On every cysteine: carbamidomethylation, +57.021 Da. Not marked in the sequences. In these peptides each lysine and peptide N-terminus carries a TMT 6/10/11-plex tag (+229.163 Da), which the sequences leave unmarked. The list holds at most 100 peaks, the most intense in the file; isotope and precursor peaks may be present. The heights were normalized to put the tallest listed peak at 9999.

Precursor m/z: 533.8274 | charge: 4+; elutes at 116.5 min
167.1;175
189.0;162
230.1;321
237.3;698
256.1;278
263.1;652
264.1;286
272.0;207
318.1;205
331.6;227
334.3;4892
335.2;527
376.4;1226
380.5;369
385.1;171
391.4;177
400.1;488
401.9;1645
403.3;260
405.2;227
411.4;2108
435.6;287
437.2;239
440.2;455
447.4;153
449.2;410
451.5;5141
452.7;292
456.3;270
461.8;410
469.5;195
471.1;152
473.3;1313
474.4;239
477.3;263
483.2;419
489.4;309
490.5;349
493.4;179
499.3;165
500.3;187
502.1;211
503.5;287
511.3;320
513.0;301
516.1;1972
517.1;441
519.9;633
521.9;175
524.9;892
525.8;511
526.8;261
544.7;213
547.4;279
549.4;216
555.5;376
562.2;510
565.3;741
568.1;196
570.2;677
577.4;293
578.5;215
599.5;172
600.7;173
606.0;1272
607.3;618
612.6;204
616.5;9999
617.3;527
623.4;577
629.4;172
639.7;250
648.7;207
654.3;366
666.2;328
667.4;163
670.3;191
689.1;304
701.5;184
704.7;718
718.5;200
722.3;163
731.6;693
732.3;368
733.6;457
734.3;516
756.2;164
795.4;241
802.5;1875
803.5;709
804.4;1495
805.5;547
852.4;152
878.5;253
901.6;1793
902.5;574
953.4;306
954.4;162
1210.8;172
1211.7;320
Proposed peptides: {"TVFPGAVPVLPASPPPK": "99%"}
Elemental formula: C97[13C]8H168N20[15N]2O24; Theoretical neutral mass: 2131.2811 Da; Error: -0.3 ppm; Share of listed intensity explained: 49%; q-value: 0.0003; Species: Homo sapiens; Measured neutral mass: 2131.280 Da
Matched peaks: 334.3 is y4++, 376.4 is y1, 401.9 is b6++, 451.5 is b7++, 456.3 is y2-NH3, 473.3 is y2, 474.4 is y2 M+1, 577.4 is b3, 606.0 is b10++, 616.5 is y10++, 731.6 is b5, 802.5 is b6, 803.5 is b6 M+1, 901.6 is b7 or y16++, 1210.8 is b10

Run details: The sample was obtained from Homo sapiens. Sample conditions: fraction: 2. Protein cleavage by trypsin. How were the spectra acquired? On Orbitrap Fusion Lumos, using CID. Low-resolution MS/MS; allow 0.5 m/z on fragment masses.